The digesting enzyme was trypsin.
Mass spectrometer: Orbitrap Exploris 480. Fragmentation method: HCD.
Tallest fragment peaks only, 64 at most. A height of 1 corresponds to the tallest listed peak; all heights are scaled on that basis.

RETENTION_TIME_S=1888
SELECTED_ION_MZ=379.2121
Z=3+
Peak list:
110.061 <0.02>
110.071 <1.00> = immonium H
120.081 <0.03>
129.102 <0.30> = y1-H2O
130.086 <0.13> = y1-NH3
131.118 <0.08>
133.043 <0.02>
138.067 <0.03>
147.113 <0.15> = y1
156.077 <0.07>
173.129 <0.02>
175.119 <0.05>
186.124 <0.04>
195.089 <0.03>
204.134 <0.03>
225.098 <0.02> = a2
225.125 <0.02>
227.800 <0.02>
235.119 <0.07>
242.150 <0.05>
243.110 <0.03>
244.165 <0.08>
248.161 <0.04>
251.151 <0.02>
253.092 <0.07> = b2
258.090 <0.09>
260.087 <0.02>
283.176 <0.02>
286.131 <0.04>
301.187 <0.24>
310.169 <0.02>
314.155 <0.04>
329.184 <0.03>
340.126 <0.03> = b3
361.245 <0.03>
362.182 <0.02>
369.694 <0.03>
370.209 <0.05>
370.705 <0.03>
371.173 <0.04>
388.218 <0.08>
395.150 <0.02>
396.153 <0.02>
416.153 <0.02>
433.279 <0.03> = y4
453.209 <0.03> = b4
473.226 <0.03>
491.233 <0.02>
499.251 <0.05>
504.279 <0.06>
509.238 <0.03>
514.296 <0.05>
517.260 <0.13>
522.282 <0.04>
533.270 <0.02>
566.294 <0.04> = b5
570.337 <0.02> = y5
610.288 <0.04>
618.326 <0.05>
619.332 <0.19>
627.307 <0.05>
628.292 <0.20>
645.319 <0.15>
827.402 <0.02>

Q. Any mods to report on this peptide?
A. Nope.

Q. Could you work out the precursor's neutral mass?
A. 1134.614 Da. Working: subtract the proton mass 1.00728 from the m/z, then multiply by 3.

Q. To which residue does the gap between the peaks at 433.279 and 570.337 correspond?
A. Spacing 137.058 -> histidine (H), residue mass 137.059.

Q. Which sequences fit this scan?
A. HDSLLHGTKK, almost certain, 99%

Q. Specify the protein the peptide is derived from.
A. DNA replication licensing factor MCM3 (Mcm3, P25206), residues 548 to 557.

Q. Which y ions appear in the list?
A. y1, y4 and y5.

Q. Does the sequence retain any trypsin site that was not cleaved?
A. 1 left uncut: after K9.